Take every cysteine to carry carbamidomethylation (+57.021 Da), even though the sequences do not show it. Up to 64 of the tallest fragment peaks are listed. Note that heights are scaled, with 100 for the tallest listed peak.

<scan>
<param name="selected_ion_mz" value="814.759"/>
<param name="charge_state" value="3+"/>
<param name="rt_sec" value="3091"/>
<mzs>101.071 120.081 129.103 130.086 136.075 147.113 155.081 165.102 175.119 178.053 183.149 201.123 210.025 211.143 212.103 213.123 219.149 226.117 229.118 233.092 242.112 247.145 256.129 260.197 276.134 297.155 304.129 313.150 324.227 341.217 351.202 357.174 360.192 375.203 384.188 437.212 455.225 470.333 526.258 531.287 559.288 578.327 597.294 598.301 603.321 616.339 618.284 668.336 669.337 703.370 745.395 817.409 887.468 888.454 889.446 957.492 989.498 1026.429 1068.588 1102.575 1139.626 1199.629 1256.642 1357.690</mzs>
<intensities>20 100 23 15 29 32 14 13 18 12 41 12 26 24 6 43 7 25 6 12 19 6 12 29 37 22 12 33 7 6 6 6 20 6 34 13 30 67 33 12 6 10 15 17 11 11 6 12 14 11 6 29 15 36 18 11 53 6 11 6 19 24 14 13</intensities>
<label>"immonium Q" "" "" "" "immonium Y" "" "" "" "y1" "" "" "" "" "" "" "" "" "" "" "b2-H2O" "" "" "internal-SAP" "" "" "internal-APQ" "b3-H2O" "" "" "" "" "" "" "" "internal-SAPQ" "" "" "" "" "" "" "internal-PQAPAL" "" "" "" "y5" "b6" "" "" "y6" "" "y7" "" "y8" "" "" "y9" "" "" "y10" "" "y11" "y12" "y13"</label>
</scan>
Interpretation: YSAPQAPALSVTGPITANSEQIAR
Certainty: probable, 90%
Other possibilities: none
Modifications: none
Formula: C106H172N30O36
Theoretical neutral mass: 2441.2551 Da

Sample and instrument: Sampled organism(s): Homo sapiens. Recorded for this sample: run type: fraction series; material: post-mortem brain tissue; clinical group: dementia; fraction: ERLIC fraction 06. Ions fragmented via HCD.